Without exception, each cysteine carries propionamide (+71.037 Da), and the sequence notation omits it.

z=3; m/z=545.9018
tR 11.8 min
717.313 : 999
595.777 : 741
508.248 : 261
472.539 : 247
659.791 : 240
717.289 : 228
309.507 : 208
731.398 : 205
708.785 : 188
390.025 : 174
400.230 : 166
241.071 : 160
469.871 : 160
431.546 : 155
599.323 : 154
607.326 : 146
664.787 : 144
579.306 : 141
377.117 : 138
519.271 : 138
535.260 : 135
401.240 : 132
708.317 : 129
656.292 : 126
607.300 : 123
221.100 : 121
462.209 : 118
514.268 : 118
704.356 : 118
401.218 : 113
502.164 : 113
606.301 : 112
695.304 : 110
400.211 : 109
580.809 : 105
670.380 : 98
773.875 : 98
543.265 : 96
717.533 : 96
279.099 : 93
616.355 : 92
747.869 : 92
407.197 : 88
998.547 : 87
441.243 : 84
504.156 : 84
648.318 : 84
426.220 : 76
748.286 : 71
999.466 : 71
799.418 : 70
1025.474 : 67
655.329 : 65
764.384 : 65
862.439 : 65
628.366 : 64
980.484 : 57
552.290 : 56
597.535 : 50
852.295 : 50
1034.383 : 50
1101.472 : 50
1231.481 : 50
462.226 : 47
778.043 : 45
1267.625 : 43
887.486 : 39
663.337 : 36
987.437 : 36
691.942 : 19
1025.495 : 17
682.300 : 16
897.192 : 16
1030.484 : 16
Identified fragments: y3+ (400.230) | y6+ (670.380) | y7+ (799.418) | y7++ (400.211) | y9++ (508.248) | y11++ (659.791) | y12++ (717.313) | y12-NH3++ (708.785)
Best match: AMDECTDEGGRPQR, probability 90%
Mods: only the fixed ones
Molecular formula: C62H102N22O26S2
Theoretical neutral mass: 1634.6777 Da
Explained intensity: 23%
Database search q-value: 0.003
Protein: Laminin subunit gamma-1 (LAMC1, P11047)
Location: 36-49
Protein's organism: Homo sapiens
Termini: one end was not made by the enzyme
Stretches of unproven order: A1-M2, E4-C5, T6-D7, G9-R11, P12-R14

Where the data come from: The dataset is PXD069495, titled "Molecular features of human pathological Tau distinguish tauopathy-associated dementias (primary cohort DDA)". Species sampled: Homo sapiens. Conditions of this sample: material: cerebral cortex; clinical group: Alzheimer disease; extract: sarkosyl-insoluble fraction. Enzyme: trypsin. Acquisition instrument: timsTOF Pro.